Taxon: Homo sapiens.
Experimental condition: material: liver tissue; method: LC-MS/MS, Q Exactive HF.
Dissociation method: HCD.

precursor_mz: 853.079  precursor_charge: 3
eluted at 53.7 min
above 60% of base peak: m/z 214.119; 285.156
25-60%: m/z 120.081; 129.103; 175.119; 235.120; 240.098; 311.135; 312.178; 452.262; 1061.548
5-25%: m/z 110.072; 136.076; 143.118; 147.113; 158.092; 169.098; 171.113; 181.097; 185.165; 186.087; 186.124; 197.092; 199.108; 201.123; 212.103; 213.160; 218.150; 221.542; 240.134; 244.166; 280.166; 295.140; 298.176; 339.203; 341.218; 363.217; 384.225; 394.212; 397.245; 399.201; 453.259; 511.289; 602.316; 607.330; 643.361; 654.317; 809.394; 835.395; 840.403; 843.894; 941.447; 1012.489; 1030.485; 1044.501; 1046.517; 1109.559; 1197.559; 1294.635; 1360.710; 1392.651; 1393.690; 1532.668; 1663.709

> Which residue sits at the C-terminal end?
Alanine (A).

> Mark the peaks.
110.072 imm H; 186.124 a2+; 197.092 b2-NH3+; 201.123 y2-NH3+; 214.119 b2+; 218.150 y2+; 280.166 internal PTV-H2O; 285.156 b3+; 298.176 internal PTV; 363.217 internal PHK; 384.225 b4+; 397.245 internal PTVV; 399.201 internal NAVN; 452.262 y4+; 654.317 y6+; 840.403 y7+; 941.447 y8+; 1012.489 y9+; 1030.485 y19++; 1109.559 b11-NH3+; 1197.559 y11+; 1532.668 y14+; 1663.709 y15+

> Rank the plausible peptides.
{"VNAVNPTVVMTSM[Oxidation]GQATWSDPHKA": "85%", "VNAVNPTVVM[Oxidation]TSMGQATWSDPHKA": "10%"}

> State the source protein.
L-xylulose reductase (DCXR, Q7Z4W1), residues 174 to 197.